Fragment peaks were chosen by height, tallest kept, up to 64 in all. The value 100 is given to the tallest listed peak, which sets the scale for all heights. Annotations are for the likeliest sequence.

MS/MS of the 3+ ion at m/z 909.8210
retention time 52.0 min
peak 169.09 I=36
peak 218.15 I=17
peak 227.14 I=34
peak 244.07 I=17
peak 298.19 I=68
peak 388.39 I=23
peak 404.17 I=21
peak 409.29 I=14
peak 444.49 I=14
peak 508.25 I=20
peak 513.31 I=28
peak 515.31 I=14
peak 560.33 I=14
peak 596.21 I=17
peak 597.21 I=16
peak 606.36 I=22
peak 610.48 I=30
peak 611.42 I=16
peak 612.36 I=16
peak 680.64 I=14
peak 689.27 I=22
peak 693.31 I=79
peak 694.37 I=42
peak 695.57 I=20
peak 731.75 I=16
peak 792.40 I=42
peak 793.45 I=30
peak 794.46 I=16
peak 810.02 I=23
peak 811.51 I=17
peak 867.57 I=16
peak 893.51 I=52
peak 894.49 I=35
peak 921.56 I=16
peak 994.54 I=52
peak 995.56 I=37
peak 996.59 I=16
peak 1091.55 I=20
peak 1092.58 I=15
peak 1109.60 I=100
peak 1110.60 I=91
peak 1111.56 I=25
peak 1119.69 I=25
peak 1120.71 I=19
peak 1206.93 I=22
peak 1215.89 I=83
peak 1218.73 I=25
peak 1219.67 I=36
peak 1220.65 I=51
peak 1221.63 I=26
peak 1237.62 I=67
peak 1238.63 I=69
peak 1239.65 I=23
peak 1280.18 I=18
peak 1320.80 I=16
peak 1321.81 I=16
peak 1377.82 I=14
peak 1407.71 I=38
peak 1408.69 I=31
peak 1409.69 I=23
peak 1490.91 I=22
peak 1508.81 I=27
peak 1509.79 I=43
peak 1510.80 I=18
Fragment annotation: none
Candidates, best first: not identified

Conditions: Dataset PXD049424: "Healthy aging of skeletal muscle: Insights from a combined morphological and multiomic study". The sample was obtained from Homo sapiens. Label-free proteomic profiling of healthy human skeletal muscle biopsies from two groups, to describe molecular differences in muscle under physiological conditions. The proteomes of the two groups were compared as part of a combined morphological, transcriptomic and proteomic study. Experimental condition: material: skeletal muscle biopsy; clinical group: healthy (no neuromuscular disorder); extract: whole tissue protein lysate, tryptic digest. Proteins were cut into peptides with trypsin. For these measurements the instrument was Orbitrap Fusion Lumos and fragmentation was done by HCD. The fragment scans are low resolution (about ±0.5 m/z).